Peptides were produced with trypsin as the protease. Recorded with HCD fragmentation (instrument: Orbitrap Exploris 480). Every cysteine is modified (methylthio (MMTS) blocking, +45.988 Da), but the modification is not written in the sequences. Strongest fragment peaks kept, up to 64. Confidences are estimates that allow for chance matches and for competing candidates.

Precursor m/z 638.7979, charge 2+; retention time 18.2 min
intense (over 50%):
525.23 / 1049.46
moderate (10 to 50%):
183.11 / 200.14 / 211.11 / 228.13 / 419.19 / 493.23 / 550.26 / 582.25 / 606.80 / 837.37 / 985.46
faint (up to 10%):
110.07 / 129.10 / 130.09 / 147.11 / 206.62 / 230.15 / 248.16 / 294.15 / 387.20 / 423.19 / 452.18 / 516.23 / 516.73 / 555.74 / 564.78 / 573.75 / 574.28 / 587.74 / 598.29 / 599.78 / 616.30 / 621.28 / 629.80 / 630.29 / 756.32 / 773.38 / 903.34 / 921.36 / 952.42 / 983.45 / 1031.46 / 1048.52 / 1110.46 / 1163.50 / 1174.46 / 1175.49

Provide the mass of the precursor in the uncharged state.
Mass (neutral) 1275.581 Da, computed as (m/z − 1.00728) × 2.

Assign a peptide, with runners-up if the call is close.
INPDEREEM(ox)K
Match confidence: 0.99

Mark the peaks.
m/z 129.10: y1-18
m/z 130.09: y1-17
m/z 147.11: y1
m/z 200.14: a2
m/z 211.11: b2-17
m/z 228.13: b2
m/z 230.15: y2-64
m/z 294.15: y2
m/z 419.19: y6^2
m/z 423.19: y3
m/z 493.23: y8-64^2
m/z 516.23: y8-18^2
m/z 516.73: y8-18^2 iso1
m/z 525.23: y8^2
m/z 550.26: y9-64^2
m/z 582.25: y9^2
m/z 606.80: p-64^2
m/z 756.32: internal-PDEREE
m/z 773.38: y6-64
m/z 837.37: y6
m/z 983.45: b8
m/z 985.46: y8-64
m/z 1049.46: y8
m/z 1163.50: y9

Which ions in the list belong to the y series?
y1, y2, y3, y6, y8 and y9.

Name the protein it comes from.
Glutamate--cysteine ligase regulatory subunit (Gclm, P48508), residues 81 to 90.

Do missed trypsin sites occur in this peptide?
1, located after R6.

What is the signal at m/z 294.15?
For m/z 294.15, the assignment is y2: the last 2 residues (MK), charge 1+.